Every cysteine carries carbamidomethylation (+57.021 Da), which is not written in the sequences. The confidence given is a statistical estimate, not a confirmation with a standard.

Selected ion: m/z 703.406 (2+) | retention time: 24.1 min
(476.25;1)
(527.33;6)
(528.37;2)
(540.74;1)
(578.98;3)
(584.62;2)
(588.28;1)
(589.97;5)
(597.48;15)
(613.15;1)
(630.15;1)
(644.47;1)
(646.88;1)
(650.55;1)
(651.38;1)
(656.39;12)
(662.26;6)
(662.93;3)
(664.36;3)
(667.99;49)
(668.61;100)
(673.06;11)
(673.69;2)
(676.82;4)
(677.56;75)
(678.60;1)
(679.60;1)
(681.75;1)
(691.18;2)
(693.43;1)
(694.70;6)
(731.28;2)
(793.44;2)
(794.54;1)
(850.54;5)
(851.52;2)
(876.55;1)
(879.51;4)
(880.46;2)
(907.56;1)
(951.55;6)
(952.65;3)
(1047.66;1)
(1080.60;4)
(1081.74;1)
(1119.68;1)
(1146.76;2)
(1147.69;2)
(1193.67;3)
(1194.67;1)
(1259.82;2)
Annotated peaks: 527.33 -> y5 | 597.48 -> y11 2+ | 664.36 -> y6 | 850.54 -> y8 | 879.51 -> b8 | 880.46 -> b8 isotope | 951.55 -> y9 | 952.65 -> y9 isotope | 1080.60 -> y10 | 1081.74 -> y10 isotope | 1146.76 -> b11 | 1147.69 -> b11 isotope | 1193.67 -> y11 | 1194.67 -> y11 isotope
Proposed peptide: LVLETGEHPAVLK, probability 0.90
Calculated mass: 1404.7977 Da
Explained intensity: 16%
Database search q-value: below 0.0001
Protein's organism: Eubacterium limosum
Neutral mass: 1404.797 Da
Order not shown by the fragments: L1-V2, G6-E7, P9-V11, L12-K13

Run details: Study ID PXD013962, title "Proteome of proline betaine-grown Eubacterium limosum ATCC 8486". Species sampled: Eubacterium limosum. Recorded for this sample: strain: ATCC 8486; material: cells; medium: defined medium with 50 mM proline betaine; treatment: growth substrate proline betaine. The proteins underwent trypsin digestion. Measured on Orbitrap Fusion. MS2 resolution: low (0.5 m/z tolerance).